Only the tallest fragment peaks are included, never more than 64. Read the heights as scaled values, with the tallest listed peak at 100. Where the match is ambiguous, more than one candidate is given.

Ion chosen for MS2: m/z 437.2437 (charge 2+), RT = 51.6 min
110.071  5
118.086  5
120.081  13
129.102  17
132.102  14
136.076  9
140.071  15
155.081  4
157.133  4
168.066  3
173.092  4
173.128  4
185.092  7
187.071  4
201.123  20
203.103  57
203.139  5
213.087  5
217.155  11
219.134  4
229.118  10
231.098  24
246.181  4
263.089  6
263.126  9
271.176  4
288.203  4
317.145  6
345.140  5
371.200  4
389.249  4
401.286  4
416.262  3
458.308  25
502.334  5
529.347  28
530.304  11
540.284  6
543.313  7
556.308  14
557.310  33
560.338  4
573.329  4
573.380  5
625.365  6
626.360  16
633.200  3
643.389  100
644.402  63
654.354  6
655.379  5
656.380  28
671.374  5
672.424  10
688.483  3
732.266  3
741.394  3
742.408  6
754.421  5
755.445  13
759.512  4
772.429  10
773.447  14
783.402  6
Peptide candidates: {"TENAGLRL": 0.98}
Formula: C36H64N12O13
Precursor mass error: +1.4 ppm
Share of listed intensity explained: 41%
Cleavages seen: 7 of 7
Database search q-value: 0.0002
From protein: Prelamin-A/C (LMNA, P02545)
Residues: 54-61
Observed mass: 872.473 Da
Peak annotations:
110.071  5 [unknown]
118.086  5 [unknown]
120.081  13 [unknown]
129.102  17 [unknown]
132.102  14 [y1+]
136.076  9 [unknown]
140.071  15 [unknown]
155.081  4 [unknown]
157.133  4 [unknown]
168.066  3 [unknown]
173.092  4 [unknown]
173.128  4 [unknown]
185.092  7 [unknown]
187.071  4 [unknown]
201.123  20 [unknown]
203.103  57 [a2+]
203.139  5 [unknown]
213.087  5 [b2-H2O+]
217.155  11 [unknown]
219.134  4 [unknown]
229.118  10 [unknown]
231.098  24 [b2+]
246.181  4 [unknown]
263.089  6 [unknown]
263.126  9 [unknown]
271.176  4 [y2-NH3+]
288.203  4 [y2+]
317.145  6 [a3+]
345.140  5 [b3+]
371.200  4 [unknown]
389.249  4 [unknown]
401.286  4 [y3+]
416.262  3 [unknown]
458.308  25 [y4+]
502.334  5 [unknown]
529.347  28 [y5+]
530.304  11 [unknown]
540.284  6 [unknown]
543.313  7 [unknown]
556.308  14 [unknown]
557.310  33 [unknown]
560.338  4 [unknown]
573.329  4 [unknown]
573.380  5 [unknown]
625.365  6 [unknown]
626.360  16 [y6-NH3+]
633.200  3 [unknown]
643.389  100 [y6+]
644.402  63 [unknown]
654.354  6 [unknown]
655.379  5 [unknown]
656.380  28 [unknown]
671.374  5 [unknown]
672.424  10 [unknown]
688.483  3 [unknown]
732.266  3 [unknown]
741.394  3 [unknown]
742.408  6 [unknown]
754.421  5 [y7-H2O+]
755.445  13 [unknown]
759.512  4 [unknown]
772.429  10 [y7+]
773.447  14 [unknown]
783.402  6 [unknown]

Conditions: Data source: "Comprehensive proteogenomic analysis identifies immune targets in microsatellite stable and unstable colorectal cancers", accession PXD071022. The sample material stems from Homo sapiens. Sample details: material: primary tumor tissue (large intestine); clinical group: colorectal adenocarcinoma; extract: HLA class I peptides (W6/32 immunoprecipitation). Protease treatment was omitted before the peptides were measured. Which instrument? Orbitrap Ascend.